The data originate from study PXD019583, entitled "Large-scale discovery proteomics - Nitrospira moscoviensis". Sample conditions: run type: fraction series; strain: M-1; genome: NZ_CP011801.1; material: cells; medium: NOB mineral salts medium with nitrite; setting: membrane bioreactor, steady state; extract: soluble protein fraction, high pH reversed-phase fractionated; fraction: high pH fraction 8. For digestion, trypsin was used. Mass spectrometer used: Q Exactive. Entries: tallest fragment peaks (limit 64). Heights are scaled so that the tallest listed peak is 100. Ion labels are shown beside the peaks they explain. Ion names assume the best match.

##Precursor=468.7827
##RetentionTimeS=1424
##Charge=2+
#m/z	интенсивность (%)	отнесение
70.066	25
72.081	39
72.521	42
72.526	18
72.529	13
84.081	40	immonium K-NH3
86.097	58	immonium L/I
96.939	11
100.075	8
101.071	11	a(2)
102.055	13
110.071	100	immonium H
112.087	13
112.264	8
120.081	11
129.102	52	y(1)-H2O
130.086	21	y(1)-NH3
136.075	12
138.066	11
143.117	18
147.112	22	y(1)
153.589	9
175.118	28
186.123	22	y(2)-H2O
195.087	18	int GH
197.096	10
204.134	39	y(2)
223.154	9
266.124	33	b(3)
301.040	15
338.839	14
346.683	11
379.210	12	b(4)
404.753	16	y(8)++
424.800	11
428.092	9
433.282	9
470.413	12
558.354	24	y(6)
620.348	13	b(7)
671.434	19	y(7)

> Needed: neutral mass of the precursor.
The neutral mass is 935.551 Da, from (m/z − 1.00728) × 2.

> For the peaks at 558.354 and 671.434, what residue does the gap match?
A difference of 113.080 is observed; it matches leucine or isoleucine (L/I), residue mass 113.084.

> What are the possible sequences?
AGHLALGIGK
Probability: 99%

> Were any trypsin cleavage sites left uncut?
None.